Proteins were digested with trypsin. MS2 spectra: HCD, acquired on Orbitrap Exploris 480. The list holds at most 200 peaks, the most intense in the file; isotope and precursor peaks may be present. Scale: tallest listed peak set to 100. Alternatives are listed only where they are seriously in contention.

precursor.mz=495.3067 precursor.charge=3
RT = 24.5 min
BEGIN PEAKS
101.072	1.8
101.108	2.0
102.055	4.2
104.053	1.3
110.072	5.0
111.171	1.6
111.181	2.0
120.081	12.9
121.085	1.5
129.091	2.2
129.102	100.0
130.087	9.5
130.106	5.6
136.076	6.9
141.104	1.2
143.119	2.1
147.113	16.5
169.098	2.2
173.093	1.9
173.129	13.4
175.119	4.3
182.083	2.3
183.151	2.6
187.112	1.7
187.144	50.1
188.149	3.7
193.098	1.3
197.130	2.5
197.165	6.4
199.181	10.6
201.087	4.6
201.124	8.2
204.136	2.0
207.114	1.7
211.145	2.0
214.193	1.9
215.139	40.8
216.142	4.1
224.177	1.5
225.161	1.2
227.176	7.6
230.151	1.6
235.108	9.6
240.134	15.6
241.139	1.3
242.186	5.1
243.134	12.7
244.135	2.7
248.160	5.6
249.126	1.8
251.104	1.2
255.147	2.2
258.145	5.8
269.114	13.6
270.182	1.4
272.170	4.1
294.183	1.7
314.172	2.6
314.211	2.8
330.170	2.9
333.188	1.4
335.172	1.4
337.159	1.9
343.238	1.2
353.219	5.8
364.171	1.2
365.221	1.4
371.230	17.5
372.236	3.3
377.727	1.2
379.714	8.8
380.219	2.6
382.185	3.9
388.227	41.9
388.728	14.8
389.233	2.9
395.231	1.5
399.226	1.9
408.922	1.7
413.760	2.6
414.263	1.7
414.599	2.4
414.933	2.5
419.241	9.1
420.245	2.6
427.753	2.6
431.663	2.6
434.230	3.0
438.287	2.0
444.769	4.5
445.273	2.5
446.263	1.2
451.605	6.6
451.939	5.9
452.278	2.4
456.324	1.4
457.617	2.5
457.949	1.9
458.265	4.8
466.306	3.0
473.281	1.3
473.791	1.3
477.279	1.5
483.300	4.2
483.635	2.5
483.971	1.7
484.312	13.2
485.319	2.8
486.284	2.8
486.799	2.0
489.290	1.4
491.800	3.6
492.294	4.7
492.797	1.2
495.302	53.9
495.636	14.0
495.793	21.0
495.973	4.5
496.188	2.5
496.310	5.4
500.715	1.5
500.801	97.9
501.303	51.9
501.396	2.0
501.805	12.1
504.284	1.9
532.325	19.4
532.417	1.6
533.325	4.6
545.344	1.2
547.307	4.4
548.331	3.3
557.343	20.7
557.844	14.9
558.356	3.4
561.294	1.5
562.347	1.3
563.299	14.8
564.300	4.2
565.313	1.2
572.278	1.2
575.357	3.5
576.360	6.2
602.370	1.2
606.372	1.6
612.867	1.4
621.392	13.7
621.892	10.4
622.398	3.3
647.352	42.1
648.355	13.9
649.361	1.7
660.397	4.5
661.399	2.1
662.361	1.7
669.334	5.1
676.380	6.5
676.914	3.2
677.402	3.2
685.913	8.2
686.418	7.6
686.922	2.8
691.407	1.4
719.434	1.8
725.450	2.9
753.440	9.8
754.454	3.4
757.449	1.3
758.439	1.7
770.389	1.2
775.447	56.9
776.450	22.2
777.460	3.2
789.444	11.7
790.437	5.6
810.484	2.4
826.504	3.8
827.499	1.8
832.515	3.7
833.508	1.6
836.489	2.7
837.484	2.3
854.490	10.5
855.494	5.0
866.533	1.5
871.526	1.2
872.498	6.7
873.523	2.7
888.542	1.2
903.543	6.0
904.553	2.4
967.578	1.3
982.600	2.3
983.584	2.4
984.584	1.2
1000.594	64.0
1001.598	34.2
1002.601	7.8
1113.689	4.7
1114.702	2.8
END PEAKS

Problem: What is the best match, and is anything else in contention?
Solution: {"LEKIPALRPAFTK": "99%"}

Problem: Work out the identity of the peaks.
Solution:
- 129.102: y1-H2O
- 500.801: y9++
- 1000.594: y9
- 495.302: precursor+++
- 501.303: y9++ iso1
- 215.139: a2
- 1001.598: y9 iso1
- 557.343: y10++
- 371.230: b3
- 147.113: y1
- 557.844: y10++ iso1
- 495.636: precursor+++ iso1
- 621.392: y11++
- 484.312: b4
- 120.081: imm(F)
- 243.134: b2
- 501.805: y9++ iso2
- 621.892: y11++ iso1
- 130.087: y1-NH3
- 685.913: y12++
- 1002.601: y9 iso2
- 686.418: y12++ iso1
- 903.543: y8
- 353.219: b3-H2O
- 130.106: y1-H2O iso1
- 248.160: y2
- 496.310: precursor+++ iso3
- 1113.689: y10
- 495.973: precursor+++ iso2
- 660.397: b12-H2O++
- 102.055: imm(E)
- 216.142: a2 iso1
- 491.800: y9-H2O++
- 622.398: y11++ iso2
- 372.236: b3 iso1
- 677.402: y12-NH3++
- 466.306: b4-H2O
- 485.319: b4 iso1
- 686.922: y12++ iso2
- 244.135: b2 iso1
- 414.933: y11+++ iso1
- 414.599: y11+++
- 904.553: y8 iso1
- 101.108: imm(K)
- 606.372: int(PALRPA)
- 230.151: y2-H2O
- 395.231: y3
- 121.085: imm(F) iso1
- 343.238: a3
- 545.344: b10++
Likely co-fragmented peptide: TIKDIFPR (2+), giving y1 175.119, y2 272.170, y3 419.241, b4 458.265, y4 532.325, y5 647.352, y6 775.447